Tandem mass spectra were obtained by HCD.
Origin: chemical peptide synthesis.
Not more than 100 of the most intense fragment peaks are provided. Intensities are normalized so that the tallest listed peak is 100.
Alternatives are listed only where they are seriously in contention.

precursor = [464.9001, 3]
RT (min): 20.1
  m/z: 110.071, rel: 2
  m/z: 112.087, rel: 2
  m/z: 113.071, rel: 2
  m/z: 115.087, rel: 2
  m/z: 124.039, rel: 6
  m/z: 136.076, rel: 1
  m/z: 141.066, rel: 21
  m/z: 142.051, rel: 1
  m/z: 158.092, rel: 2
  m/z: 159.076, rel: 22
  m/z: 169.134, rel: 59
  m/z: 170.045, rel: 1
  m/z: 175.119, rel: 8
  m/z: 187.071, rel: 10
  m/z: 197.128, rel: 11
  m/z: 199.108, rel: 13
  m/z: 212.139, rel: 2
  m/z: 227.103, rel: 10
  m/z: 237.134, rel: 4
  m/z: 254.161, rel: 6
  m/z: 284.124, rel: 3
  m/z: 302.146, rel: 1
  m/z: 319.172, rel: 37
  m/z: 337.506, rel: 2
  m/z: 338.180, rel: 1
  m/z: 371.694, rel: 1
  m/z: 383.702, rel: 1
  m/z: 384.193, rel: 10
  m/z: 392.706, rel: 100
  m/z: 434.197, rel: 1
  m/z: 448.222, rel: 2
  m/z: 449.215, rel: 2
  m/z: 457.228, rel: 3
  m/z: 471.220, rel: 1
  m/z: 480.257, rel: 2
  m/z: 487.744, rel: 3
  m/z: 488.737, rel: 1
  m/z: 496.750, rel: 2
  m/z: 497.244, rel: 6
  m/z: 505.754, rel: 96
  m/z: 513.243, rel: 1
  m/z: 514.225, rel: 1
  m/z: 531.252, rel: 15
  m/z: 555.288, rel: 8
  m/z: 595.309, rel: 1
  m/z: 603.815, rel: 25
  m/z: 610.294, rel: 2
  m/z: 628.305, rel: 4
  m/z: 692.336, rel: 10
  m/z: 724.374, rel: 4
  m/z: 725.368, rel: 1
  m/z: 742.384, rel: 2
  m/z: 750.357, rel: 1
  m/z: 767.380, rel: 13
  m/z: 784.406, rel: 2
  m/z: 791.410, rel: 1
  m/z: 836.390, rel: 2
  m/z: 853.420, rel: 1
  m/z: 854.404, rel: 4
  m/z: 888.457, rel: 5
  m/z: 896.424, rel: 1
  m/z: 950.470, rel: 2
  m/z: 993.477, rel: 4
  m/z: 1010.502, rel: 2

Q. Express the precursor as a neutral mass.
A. 1391.678 Da, the result of (m/z minus 1.00728) times 3.

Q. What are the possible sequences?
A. GEPVPEPRPDSGR
Match confidence: firm

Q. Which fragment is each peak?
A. Imm-R-NH3 (112.09) | y(1)-NH3 (158.09) | a(2) (159.08) | internal PV-CO (169.13) | y(1) (175.12) | b(2) (187.07) | internal PV (197.13) | internal EP-CO (199.11) | internal EP (227.10) | internal PR (254.16) | b(3) (284.12) | y(3)-NH3 (302.15) | y(3) (319.17) | y(7)-H2O²⁺ (383.70) | y(7)-NH3²⁺ (384.19) | y(7)²⁺ (392.71) | y(4) (434.20) | y(8)-H2O²⁺ (448.22) | y(8)²⁺ (457.23) | internal PEPR (480.26) | y(9)-H2O²⁺ (496.75) | y(9)-NH3²⁺ (497.24) | y(9)²⁺ (505.75) | y(5)-H2O (513.24) | y(5)-NH3 (514.23) | y(5) (531.25) | y(10)²⁺ (555.29) | y(11)²⁺ (603.82) | internal PRPDSG (610.29) | internal PEPRPD (692.34) | y(7)-NH3 (767.38) | y(7) (784.41) | y(8)-NH3 (896.42) | y(9)-NH3 (993.48) | y(9) (1010.50)

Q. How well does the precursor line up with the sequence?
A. The expected m/z is 464.9004, making the error -0.6 ppm.

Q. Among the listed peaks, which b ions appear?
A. b2 and b3.